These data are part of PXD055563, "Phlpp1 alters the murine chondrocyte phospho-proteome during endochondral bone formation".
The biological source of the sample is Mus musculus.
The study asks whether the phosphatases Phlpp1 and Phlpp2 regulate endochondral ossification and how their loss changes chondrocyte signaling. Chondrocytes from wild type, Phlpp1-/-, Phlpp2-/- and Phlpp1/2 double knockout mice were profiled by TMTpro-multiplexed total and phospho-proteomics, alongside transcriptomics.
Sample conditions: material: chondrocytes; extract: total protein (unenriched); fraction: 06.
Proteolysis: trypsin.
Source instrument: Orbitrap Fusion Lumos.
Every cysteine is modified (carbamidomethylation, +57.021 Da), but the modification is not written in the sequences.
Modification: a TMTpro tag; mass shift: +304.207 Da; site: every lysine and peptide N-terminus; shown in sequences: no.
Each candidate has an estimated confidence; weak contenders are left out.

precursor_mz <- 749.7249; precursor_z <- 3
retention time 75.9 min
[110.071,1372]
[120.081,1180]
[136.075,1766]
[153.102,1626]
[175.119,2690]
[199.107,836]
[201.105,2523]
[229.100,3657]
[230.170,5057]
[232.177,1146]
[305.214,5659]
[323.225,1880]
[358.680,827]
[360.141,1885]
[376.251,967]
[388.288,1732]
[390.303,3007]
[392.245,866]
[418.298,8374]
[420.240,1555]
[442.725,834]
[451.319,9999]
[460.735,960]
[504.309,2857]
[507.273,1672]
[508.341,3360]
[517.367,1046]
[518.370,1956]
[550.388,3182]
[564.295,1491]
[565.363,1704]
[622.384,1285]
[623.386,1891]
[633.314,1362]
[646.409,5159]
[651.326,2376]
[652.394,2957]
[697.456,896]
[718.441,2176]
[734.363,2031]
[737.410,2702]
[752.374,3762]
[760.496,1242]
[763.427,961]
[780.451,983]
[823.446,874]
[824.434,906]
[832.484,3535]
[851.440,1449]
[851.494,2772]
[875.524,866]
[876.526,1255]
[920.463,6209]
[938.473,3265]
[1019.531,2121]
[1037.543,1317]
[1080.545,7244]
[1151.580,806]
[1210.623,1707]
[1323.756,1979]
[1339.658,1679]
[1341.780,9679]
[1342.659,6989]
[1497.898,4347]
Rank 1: SDGSTVSVPMMAQSNK
Estimated probability: 0.99
Mods: only the fixed ones | Elemental formula: C81[13C]14H161N21[15N]4O32S2 | Monoisotopic mass: 2246.1532 Da | Error: -0.1 ppm | Intensity explained: 34% | Order not shown by the fragments: P9-M11
Marked peaks:
305.214,intact tag
360.141,int. PMM
392.245,b1
451.319,y1
507.273,b2
564.295,b3
565.363,y2
633.314,b4-H2O
651.326,b4
652.394,y3
734.363,b5-H2O
752.374,b5
763.427,y4-NH3
780.451,y4
823.446,a6
851.440,b6
851.494,y5
920.463,b7-H2O
938.473,b7
1019.531,b8-H2O
1037.543,b8
1210.623,y8